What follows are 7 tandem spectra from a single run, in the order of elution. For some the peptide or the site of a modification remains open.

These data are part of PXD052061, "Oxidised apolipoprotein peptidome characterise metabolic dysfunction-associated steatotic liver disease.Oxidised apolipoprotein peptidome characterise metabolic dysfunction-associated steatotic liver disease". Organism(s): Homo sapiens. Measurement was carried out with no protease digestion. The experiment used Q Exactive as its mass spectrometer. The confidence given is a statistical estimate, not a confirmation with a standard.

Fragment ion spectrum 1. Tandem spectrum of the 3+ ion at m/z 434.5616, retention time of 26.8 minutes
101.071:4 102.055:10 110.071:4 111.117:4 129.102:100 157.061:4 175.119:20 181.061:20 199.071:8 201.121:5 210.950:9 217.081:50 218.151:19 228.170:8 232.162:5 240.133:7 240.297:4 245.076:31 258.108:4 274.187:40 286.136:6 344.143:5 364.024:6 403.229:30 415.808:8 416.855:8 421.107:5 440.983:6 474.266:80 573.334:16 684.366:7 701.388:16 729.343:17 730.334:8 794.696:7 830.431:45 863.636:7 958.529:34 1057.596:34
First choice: DEVKEQVAEVR
Confidence in the match: 99%
Peak labels: 101.07 is immonium Q, 102.06 is immonium E, 175.12 is y1, 217.08 is a2, 228.17 is internal VK, 245.08 is b2, 258.11 is internal EQ, 274.19 is y2, 344.14 is b3, 403.23 is y3, 474.27 is y4, 573.33 is y5, 684.37 is y6-NH3, 701.39 is y6, 729.34 is b6, 830.43 is y7, 958.53 is y8, 1057.60 is y9

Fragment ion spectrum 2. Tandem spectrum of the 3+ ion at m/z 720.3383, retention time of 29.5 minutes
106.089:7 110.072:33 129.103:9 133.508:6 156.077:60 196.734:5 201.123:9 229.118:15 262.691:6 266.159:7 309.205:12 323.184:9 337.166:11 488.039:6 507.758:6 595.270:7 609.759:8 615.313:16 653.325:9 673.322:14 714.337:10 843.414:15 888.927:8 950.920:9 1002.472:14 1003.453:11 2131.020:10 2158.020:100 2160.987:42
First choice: no peptide assigned

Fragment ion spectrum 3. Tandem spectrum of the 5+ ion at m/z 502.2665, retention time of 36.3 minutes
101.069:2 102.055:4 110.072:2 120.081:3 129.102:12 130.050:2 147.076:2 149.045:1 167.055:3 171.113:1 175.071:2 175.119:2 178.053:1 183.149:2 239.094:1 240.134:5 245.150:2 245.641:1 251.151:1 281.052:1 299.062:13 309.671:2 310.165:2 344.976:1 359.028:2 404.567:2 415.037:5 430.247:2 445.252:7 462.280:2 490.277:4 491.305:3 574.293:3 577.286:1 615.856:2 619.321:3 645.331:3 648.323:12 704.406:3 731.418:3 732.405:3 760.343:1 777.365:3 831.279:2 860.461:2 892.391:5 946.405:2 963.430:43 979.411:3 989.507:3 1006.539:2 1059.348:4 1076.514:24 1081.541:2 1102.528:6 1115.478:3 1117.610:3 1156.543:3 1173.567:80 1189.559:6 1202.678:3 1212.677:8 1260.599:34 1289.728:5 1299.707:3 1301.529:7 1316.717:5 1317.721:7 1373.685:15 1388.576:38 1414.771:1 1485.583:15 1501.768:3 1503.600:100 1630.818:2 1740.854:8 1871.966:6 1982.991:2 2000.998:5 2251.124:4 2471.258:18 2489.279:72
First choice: QKLHELQEKLSPLGEEMRDRA
Confidence in the match: 99%
Peak labels: 101.07 is a1, 102.06 is immonium E, 110.07 is immonium H, 120.08 is b2-H2O++, 171.11 is internal LG, 240.13 is b2-NH3, 245.15 is b4-H2O++, 245.64 is b4-NH3++, 251.15 is internal LH, 309.67 is b5-H2O++, 310.17 is b5-NH3++, 430.25 is b7-H2O++, 490.28 is b4-NH3, 619.32 is b5-NH3, 648.32 is y5, 731.42 is b6-H2O, 732.41 is b6-NH3, 760.34 is y6-NH3, 777.37 is y6, 860.46 is b7-NH3, 946.41 is y8-NH3, 963.43 is y8, 989.51 is b8-NH3, 1006.54 is b8, 1076.51 is y9, 1156.54 is y10-NH3, 1173.57 is y10, 1260.60 is y11, 1317.72 is b11-NH3, 1373.69 is y12, 1414.77 is b12-NH3, 1501.77 is y13, 1630.82 is y14, 1740.85 is y15-H2O, 1871.97 is y16, 1982.99 is y17-H2O, 2001.00 is y17

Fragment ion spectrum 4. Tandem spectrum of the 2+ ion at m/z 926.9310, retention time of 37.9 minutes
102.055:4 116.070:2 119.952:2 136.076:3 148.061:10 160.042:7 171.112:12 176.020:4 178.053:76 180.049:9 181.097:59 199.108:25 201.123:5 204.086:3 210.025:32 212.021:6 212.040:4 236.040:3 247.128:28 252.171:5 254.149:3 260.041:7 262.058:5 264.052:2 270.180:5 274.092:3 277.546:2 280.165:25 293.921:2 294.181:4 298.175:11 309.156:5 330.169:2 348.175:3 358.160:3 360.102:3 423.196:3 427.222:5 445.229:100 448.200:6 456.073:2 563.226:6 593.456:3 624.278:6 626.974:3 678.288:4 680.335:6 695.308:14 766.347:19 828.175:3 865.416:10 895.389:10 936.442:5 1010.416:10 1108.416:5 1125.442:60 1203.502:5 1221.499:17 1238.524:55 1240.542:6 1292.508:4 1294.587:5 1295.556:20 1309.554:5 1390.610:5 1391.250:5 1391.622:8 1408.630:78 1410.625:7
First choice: AVPPNNSNAAEDDLPTVE
Confidence in the match: 99%
Peak labels: 102.06 is immonium E, 148.06 is y1, 171.11 is b2, 247.13 is y2, 280.17 is internal PTV-H2O, 294.18 is internal VPP, 298.18 is internal PTV, 309.16 is internal PPN, 330.17 is y3-H2O, 348.18 is y3, 360.10 is internal EDD, 423.20 is internal PPNN, 427.22 is y4-H2O, 445.23 is y4, 680.34 is b7, 865.42 is b9, 936.44 is b10, 1295.56 is b13, 1390.61 is b14-H2O, 1391.62 is b14-H2O isotope, 1408.63 is b14

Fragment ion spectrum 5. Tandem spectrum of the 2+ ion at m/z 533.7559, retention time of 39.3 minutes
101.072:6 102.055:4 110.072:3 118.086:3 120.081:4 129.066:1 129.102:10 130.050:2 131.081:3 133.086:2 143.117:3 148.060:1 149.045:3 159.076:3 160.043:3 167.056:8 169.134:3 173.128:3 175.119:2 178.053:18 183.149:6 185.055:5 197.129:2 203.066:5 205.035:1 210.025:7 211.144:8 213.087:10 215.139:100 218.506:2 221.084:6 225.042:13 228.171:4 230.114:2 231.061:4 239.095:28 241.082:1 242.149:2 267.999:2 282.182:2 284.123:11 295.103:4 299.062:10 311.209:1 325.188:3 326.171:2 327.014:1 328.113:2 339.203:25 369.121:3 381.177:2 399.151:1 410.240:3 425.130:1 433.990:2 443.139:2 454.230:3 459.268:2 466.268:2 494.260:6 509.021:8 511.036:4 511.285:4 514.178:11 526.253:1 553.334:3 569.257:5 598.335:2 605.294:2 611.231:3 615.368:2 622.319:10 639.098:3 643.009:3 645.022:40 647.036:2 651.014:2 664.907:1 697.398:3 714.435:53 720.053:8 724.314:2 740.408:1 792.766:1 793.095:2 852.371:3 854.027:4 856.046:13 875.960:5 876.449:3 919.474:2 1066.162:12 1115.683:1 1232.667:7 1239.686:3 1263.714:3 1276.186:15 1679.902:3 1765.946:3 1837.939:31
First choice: DDPDAPLQPV
Confidence in the match: 99%
Peak labels: 101.07 is immonium Q, 118.09 is y1, 197.13 is y2-H2O, 203.07 is a2, 215.14 is y2, 231.06 is b2, 282.18 is internal APL, 284.12 is internal PDA, 325.19 is y3-H2O, 326.17 is y3-NH3, 328.11 is b3, 339.20 is internal PLQ, 381.18 is internal PDAP, 399.15 is internal DPDA, 410.24 is internal APLQ, 425.13 is b4-H2O, 443.14 is b4, 494.26 is internal PDAPL, 514.18 is b5, 553.33 is y5, 611.23 is b6, 622.32 is internal PDAPLQ, 724.31 is b7, 852.37 is b8

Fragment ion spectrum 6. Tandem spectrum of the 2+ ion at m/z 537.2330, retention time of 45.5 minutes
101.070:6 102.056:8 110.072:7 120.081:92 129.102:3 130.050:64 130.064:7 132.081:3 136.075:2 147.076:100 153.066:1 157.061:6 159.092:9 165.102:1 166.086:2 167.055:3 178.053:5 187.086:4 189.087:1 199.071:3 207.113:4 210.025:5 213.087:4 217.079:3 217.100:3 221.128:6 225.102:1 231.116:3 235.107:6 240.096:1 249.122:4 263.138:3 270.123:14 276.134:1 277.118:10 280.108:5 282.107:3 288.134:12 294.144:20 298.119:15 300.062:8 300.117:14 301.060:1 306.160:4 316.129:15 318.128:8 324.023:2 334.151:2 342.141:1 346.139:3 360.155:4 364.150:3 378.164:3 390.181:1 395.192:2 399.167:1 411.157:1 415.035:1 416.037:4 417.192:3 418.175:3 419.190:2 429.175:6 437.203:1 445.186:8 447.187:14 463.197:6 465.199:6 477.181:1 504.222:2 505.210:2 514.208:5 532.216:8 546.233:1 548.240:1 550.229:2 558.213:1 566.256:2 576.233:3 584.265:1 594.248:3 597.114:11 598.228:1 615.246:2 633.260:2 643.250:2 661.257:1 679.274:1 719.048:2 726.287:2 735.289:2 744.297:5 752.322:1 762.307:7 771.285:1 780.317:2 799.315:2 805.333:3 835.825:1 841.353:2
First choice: EWFSETFQ
Confidence in the match: 95%
Peak labels: 101.07 is immonium Q, 102.06 is a1, 120.08 is immonium F, 130.05 is y1-NH3, 147.08 is y1, 159.09 is immonium W, 207.11 is internal FS-CO, 221.13 is internal TF-CO, 235.11 is internal FS, 249.12 is internal TF, 276.13 is y2-H2O, 277.12 is y2-NH3, 288.13 is a2, 294.14 is y2, 298.12 is b2-H2O, 300.12 is internal SET-H2O, 316.13 is b2, 318.13 is internal SET, 346.14 is internal FSE-H2O, 364.15 is internal FSE, 378.16 is y3-NH3, 395.19 is y3, 445.19 is b3-H2O, 463.20 is b3, 465.20 is internal FSET, 532.22 is b4-H2O, 550.23 is b4, 661.26 is b5-H2O, 679.27 is b5, 752.32 is a6, 762.31 is b6-H2O, 780.32 is b6

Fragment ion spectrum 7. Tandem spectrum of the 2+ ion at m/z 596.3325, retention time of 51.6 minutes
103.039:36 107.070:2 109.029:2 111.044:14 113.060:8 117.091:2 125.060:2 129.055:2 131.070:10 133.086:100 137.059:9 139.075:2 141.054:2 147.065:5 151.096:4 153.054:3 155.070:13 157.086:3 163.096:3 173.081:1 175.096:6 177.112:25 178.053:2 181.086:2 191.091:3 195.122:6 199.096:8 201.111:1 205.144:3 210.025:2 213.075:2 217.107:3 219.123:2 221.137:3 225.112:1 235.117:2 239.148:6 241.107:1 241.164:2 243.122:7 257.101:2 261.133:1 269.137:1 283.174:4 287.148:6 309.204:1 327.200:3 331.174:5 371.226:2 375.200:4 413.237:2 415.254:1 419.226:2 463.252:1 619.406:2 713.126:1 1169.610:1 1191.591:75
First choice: none found